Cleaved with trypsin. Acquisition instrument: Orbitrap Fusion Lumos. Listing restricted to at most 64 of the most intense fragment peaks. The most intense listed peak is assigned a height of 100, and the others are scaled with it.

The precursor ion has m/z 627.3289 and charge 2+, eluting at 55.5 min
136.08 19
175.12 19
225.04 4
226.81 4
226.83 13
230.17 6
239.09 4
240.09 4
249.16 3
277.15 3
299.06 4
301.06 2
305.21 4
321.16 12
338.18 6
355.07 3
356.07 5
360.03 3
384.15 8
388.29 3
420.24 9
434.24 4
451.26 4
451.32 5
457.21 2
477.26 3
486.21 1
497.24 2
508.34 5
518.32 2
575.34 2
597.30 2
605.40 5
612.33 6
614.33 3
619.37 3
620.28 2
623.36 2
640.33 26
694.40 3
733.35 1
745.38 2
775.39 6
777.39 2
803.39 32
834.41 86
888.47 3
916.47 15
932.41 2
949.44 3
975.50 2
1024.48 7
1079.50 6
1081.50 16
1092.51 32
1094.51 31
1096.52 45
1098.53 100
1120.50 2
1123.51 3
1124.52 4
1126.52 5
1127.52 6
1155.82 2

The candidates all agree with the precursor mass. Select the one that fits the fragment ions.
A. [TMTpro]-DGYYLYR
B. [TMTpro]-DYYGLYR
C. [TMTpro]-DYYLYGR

The answer is [TMTpro]-DGYYLYR, option A. For the b and y ions, the match counts are 11 for A, 7 for B and 3 for C.

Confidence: 99%
Labelled peaks:
* 175.12 = y1
* 338.18 = y2
* 451.26 = y3
* 614.33 = y4
* 777.39 = y5
* 834.41 = y6
* 420.24 = b1
* 477.26 = b2
* 640.33 = b3
* 803.39 = b4
* 916.47 = b5
* 321.16 = y2-NH3
* 434.24 = y3-NH3
* 597.30 = y4-NH3
* 612.33 = a3
* 775.39 = a4
* 888.47 = a5
* 384.15 = internal GYY
* 497.24 = internal GYYL
* 136.08 = immonium Y
* 305.21 = whole tag